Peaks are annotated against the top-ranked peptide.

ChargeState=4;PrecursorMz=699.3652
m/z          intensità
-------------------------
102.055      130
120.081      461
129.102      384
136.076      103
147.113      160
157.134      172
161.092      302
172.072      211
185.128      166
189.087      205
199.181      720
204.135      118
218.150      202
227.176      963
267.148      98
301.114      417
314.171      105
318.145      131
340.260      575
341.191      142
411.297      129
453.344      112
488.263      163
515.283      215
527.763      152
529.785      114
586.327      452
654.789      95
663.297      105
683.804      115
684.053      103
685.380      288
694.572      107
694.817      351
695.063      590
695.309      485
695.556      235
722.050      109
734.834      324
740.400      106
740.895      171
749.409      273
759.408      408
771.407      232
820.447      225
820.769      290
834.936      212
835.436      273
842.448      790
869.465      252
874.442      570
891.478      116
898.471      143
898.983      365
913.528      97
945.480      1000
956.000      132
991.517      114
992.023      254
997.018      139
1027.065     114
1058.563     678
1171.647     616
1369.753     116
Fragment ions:
y1 +K	147.113
y2 +A	218.150
y14(3+)	515.283
y19(2+)	1027.065
y21(3+) +MQ	771.407
y22(3+) +F	820.447
y23(3+) +F	869.465
y24(3+) +S	898.471
b2 +TS	189.087
y1-H2O	129.102
b3-H2O	318.145
b17-H2O(2+)	945.480
a2	161.092
int(LEA)	314.171
immonium E	102.055
immonium F	120.081
Suggested sequence: TSFFMQGPNKIELLEATKEDSPIAK, high
Mods: none
Elemental formula: C125H200N30O40S
Calculated mass: 2793.4259 Da
Precursor mass error: +2.1 ppm
Matched intensity: 24%
Bond coverage: 8 of 24
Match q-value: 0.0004
Protein: Methylmalonyl-CoA epimerase (Celly_1290, F0RGT9)
Neutral mass: 2793.432 Da

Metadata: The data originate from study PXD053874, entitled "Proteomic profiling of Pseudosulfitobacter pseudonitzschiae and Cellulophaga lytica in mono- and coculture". The study covers Cellulophaga lytica and Pseudosulfitobacter pseudonitzschiae. Experimental condition: material: cells from agar colonies; medium: RMAR agar (1.2% agar). Enzymatic digestion was performed using trypsin. Spectra were acquired by HCD fragmentation; the instrument was Orbitrap Exploris 480.